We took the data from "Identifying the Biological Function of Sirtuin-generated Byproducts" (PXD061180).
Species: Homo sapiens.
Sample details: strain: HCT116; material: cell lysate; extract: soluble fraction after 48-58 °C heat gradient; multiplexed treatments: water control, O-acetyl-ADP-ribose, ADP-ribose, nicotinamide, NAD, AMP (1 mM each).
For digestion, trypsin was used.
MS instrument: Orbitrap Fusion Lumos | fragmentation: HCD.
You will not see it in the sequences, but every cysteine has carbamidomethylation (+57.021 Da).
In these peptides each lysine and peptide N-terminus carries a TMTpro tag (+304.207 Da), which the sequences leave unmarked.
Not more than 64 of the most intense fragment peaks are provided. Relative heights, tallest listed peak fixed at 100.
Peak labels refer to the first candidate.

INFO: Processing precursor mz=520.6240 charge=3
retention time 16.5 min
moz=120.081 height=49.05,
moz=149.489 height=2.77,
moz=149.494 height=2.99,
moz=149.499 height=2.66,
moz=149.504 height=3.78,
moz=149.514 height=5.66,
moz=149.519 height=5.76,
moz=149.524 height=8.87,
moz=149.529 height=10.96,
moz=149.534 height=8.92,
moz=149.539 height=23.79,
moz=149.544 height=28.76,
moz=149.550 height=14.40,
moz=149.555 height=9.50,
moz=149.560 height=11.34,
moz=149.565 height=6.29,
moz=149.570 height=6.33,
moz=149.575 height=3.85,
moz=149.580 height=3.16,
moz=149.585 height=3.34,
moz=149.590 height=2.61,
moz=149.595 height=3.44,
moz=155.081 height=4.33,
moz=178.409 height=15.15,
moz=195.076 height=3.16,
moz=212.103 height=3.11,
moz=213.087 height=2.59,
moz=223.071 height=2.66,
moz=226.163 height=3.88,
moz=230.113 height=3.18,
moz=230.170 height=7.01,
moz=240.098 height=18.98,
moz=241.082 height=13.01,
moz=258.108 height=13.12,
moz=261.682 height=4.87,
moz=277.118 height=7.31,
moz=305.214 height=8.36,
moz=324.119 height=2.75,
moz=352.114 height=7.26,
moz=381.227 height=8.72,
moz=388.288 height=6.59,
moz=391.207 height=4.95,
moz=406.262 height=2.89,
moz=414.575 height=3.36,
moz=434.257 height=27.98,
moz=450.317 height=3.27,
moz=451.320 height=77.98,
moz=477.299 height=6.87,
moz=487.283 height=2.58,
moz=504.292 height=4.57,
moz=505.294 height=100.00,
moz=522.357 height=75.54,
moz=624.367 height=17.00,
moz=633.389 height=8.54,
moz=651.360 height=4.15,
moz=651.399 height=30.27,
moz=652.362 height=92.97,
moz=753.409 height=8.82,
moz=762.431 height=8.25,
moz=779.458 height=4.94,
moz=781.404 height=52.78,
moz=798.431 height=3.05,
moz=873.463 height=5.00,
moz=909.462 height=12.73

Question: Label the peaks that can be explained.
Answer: 451.320: y1, 226.163: y1²⁺, 522.357: y2, 261.682: y2²⁺, 651.399: y3, 779.458: y4, 434.257: b1, 505.294: b2, 652.362: b3, 781.404: b4, 909.462: b5, 633.389: y3-H2O, 762.431: y4-NH3, 381.227: y4-H2O²⁺, 487.283: b2-H2O, 406.262: a1, 477.299: a2, 624.367: a3, 753.409: a4, 230.113: int(EQ-CO), 240.098: int(EQ-H2O), 258.108: int(EQ), 277.118: int(FE), 120.081: imm(F), 305.214: whole tag

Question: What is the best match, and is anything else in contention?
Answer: EAFEQEAK
Assignment confidence: secure

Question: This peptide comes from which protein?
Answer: Acidic mammalian chitinase (CHIA, Q9BZP6), residues 164 to 171.

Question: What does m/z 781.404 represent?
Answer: Peak m/z 781.404 -> b4: the first 4 residues (EAFE), charge 1+.

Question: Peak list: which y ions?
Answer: y1, y2, y3 and y4.